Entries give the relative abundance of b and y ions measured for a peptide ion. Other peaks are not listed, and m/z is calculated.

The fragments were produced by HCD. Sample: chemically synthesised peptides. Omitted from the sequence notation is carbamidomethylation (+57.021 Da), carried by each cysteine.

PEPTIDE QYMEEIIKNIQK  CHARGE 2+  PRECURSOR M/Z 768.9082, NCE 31
147.113 71 y1
275.171 44 y2
292.129 66 b2
388.255 17 y3
423.170 39 b3
493.306 13 y8^2
502.298 60 y4
552.212 8 b4
557.827 22 y9^2
623.347 61 y10^2
630.393 90 y5
681.255 24 b5
695.855 12 b11^2
704.879 17 y11^2
743.477 90 y6
794.339 16 b6
856.561 53 y7
907.423 12 b7
985.604 62 y8
1035.518 10 b8
1114.647 60 y9
1245.687 100 y10
1262.645 17 b10
1408.750 11 y11

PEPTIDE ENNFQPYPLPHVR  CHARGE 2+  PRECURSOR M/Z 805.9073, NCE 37
175.119 11 y1
244.093 19 b2
274.187 4 y2
358.136 16 b3
411.246 2 y3
505.204 6 b4
508.299 26 y4
621.383 2 y5
718.436 33 y6
881.499 7 y7
978.552 100 y8
1106.611 10 y9
1253.679 3 y10

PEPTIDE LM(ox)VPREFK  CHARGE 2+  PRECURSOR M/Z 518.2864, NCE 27
147.113 20 y1
261.127 70 b2
294.181 40 y2
360.195 20 b3
461.744 40 y7^2
676.378 100 y5
742.392 40 b6
775.446 90 y6
889.460 20 b7
922.482 10 y7

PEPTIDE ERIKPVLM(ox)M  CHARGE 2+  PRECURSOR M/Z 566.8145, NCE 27
150.058 11 y1
286.151 9 b2
297.094 100 y2
362.229 4 b6^2
399.235 6 b3
410.178 38 y3
418.771 43 b7^2
492.289 100 b8^2
502.293 47 y8^2
527.330 77 b4
606.299 53 y5
723.451 62 b6
734.394 2 y6
836.535 85 b7
847.478 4 y7
983.571 2 b8

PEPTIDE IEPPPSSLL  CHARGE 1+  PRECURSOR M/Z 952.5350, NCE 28
516.303 3 y5
613.356 12 y6
710.408 100 y7
821.440 2 b8